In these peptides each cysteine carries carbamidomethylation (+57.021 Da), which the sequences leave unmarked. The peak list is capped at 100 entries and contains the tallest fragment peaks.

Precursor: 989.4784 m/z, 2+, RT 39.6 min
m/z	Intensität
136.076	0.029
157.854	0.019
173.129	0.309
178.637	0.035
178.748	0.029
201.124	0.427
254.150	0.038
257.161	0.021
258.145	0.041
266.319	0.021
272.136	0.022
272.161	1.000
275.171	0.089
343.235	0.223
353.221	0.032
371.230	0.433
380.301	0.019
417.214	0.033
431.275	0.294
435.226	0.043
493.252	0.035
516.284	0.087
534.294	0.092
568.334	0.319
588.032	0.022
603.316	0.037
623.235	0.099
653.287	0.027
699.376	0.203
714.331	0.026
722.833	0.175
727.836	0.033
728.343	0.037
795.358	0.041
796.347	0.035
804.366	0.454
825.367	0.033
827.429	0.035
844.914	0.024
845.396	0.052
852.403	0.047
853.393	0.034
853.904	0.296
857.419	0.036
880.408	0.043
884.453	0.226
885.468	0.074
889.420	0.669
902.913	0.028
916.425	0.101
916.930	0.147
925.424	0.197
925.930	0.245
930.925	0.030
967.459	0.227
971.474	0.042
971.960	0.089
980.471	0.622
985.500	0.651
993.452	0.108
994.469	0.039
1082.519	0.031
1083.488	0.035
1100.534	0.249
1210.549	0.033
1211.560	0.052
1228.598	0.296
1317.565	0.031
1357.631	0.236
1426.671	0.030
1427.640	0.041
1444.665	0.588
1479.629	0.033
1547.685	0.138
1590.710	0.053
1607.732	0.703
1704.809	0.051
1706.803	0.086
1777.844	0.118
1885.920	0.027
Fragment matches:
136.076 → Y immonium
173.129 → a2
201.124 → b2
254.150 → b3-H2O
257.161 → y2-H2O
258.145 → y2-NH3
272.161 → b3
275.171 → y2
343.235 → a4
353.221 → b4-H2O
371.230 → b4
431.275 → y3
493.252 → y8++
516.284 → b5-H2O
534.294 → b5
568.334 → y4
603.316 → b6-H2O
699.376 → y5
714.331 → y12-NH3++
722.833 → y12++
795.358 → y13-H2O++
804.366 → y13++
827.429 → y6
845.396 → y14-NH3++
852.403 → b15++
853.904 → y14++
880.408 → y15-H2O++
884.453 → y7
889.420 → y15++
916.425 → b16++
916.930 → b16++ isotope
980.471 → parent-H2O++
985.500 → y8
993.452 → b9
1082.519 → y9-H2O
1083.488 → y9-NH3
1100.534 → y9
1211.560 → y10-NH3
1228.598 → y10
1357.631 → y11
1426.671 → y12-H2O
1427.640 → y12-NH3
1444.665 → y12
1547.685 → b14
1590.710 → y13-NH3
1607.732 → y13
1706.803 → y14
1777.844 → y15
Candidates:
* TVAVYSEQDTGQMHRQK | confident
PTMs: none; Mass error: +2.4 ppm; Bond coverage: 15 of 16

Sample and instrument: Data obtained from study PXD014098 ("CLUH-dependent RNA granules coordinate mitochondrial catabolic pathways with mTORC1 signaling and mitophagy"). Sample source (organism): Mus musculus. Recorded for this sample: material: primary hepatocytes; genotype: liver-specific Cluh knockout. Enzyme used for proteolysis: trypsin. The measurements used Q Exactive as the mass spectrometer and HCD for fragmentation.